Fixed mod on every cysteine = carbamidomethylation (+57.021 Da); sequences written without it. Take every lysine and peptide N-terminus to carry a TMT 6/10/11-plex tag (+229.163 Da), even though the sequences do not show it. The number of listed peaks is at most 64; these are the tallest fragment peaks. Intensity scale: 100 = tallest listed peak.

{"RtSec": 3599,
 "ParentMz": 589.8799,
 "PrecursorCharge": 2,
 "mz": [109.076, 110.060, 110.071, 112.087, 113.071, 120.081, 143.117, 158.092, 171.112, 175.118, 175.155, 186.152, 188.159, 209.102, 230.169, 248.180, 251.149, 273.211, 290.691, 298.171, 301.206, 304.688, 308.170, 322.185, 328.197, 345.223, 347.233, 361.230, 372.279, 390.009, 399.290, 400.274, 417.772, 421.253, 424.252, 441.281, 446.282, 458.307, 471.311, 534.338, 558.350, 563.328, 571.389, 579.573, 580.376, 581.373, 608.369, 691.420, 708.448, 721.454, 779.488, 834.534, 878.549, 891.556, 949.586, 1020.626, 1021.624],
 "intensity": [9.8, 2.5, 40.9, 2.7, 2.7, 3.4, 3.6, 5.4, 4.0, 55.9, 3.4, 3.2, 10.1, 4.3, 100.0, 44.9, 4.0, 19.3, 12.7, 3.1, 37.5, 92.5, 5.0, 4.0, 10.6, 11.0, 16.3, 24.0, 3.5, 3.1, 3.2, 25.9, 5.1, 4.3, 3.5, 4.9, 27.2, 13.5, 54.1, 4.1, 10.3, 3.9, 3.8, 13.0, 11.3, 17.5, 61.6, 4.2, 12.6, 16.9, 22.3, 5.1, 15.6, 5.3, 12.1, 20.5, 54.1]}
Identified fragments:
175.118 y1 +R
345.223 y3 +GI
458.307 y4 +L
571.389 y5 +I
708.448 y6 +H
779.488 y7 +A
878.549 y8 +V
301.206 b1 +A
400.274 b2 +V
471.311 b3 +A
608.369 b4 +H
304.688 b4 2+
721.454 b5 +I
361.230 b5 2+
834.534 b6 +L
417.772 b6 2+
891.556 b7 +G
446.282 b7 2+
158.092 y1-NH3
328.197 y3-NH3
441.281 y4-NH3
691.420 y6-NH3
273.211 a1
372.279 a2
580.376 a4
143.117 internal VA-CO
171.112 internal VA
209.102 internal AH
251.149 internal HI
308.170 internal VAH
322.185 internal AHI
421.253 internal VAHI
110.071 immonium H
112.087 immonium R-NH3
230.169 whole tag
Peptide call: AVAHILGIR
ID confidence: 0.99
Modifications: only the fixed ones
Error: -3.9 ppm
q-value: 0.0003
Neutral mass: 1177.745 Da

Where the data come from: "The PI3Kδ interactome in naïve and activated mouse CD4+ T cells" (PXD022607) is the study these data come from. Species of origin: Mus musculus. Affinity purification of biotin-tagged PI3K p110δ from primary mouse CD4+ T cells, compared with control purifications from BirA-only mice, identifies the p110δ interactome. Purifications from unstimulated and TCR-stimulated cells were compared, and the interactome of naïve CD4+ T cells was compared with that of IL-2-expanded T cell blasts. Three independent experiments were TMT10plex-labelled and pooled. Recorded for this sample: material: CD4+ T cell blasts; extract: streptavidin affinity purification; mixed: p110δ-AviTag vs control pull-down, unstimulated vs TCR-stimulated. The protein sample was treated with trypsin for digestion. Recorded with HCD fragmentation (instrument: Q Exactive Plus).